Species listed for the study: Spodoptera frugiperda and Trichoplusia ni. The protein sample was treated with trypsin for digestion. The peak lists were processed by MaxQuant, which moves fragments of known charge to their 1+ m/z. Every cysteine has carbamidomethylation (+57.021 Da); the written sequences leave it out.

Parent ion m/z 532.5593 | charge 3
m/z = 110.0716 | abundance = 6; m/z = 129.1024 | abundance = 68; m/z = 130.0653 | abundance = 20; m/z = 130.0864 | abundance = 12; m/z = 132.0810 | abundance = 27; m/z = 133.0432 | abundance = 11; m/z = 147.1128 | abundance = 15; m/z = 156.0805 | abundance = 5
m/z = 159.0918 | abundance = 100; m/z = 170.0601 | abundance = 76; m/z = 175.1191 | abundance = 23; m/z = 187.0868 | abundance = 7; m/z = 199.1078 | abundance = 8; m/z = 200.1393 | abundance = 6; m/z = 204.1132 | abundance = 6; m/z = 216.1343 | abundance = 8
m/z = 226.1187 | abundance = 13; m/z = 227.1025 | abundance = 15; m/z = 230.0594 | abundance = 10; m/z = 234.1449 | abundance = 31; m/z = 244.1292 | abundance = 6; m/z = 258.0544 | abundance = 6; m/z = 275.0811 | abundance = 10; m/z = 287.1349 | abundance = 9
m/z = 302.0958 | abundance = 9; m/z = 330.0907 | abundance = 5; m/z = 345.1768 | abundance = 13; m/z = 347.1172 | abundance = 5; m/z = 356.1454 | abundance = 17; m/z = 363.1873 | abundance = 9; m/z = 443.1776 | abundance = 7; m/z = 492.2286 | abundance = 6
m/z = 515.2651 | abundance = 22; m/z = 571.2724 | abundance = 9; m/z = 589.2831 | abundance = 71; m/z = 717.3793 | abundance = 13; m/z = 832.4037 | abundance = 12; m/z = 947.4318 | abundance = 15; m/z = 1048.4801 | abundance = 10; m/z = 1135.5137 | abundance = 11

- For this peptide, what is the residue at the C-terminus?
  K, lysine.

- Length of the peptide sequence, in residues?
  13 residues in total.

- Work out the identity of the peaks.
  129.10 → y1-H2O
130.09 → y1-NH3
133.04 → immonium C(cam)
147.11 → y1
159.09 → immonium W
199.11 → internal PE-CO
216.13 → y2-H2O
227.10 → internal PE
234.14 → y2
244.13 → internal DK
275.08 → internal CN
345.18 → y3-H2O
347.12 → b2
356.15 → internal PEE
363.19 → y3
443.18 → internal PEES
492.23 → y4
571.27 → y5-H2O
589.28 → y5
717.38 → y6
832.40 → y7
947.43 → y8
1048.48 → y9
1135.51 → y10

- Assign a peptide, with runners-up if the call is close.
  WCNSTDDKPEESK [0.99]

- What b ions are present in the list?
  b2.